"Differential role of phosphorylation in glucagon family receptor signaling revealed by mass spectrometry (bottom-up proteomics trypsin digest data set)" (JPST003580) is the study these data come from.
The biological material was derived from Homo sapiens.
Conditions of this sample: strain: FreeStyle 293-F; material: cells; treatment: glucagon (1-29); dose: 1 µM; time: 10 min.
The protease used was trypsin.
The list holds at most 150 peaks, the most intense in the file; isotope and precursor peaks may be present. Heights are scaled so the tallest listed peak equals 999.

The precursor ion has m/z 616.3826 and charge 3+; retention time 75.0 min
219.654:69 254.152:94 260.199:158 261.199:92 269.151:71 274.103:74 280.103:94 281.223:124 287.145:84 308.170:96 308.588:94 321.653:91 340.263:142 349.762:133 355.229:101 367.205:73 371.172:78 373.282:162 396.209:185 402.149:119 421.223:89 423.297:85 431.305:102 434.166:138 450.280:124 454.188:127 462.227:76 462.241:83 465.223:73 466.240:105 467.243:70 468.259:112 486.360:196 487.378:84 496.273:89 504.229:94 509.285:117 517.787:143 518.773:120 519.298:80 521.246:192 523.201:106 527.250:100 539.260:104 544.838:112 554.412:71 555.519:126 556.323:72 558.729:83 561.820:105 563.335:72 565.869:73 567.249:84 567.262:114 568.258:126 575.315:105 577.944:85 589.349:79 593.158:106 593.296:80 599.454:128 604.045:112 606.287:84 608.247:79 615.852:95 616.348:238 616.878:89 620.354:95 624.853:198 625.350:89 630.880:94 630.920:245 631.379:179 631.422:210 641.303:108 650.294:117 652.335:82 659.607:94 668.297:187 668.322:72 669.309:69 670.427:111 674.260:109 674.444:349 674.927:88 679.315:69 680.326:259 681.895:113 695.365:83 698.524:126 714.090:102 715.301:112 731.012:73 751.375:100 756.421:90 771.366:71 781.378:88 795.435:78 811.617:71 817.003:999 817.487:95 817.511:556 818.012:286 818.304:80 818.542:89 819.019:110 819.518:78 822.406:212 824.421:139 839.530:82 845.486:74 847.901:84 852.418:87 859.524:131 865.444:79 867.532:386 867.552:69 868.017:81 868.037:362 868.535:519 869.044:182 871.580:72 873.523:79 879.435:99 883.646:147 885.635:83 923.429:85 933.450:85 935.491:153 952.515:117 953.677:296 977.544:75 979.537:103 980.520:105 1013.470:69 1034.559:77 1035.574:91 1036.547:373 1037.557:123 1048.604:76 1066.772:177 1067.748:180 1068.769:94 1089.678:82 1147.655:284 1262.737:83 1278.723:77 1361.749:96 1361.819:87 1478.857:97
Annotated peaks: y2 260.199; y3 373.282; y4 486.360; y5 599.454; y6 698.524; y6^2 349.762; y7 811.617; y9 953.677; y10 1066.772; y11^2 630.920; y12^2 674.444; y15^2 817.003; y16^2 867.532; b7 781.378; b10 1036.547; b10^2 518.773; b11^2 575.315; b12^2 624.853; b3-18 254.152; int. TGD 274.103; int. ILL 340.263; int. SH(+57.02)LA 466.240; int. SH(+57.02)LA M+1 467.243; b12^2 M+1 625.350; y11^2 M+1 631.422; y15^2 M+1 817.511; y15^2 M+2 818.012; y16^2 M+1 868.037; y16^2 M+2 868.535; y16^2 M+3 869.044; b10 M+1 1037.557
First choice: LTGDLSH(+57.02)LAAIVILLLK (confidence 0.90)
Modifications: carbamidomethylation on H7 | Elemental formula: C86H151N21O23 | Explained intensity: 37% | Bond coverage: 12 of 16 | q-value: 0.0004 | Protein match: ER lumen protein-retaining receptor 2 (KDELR2, P33947) | Protein's organism: Homo sapiens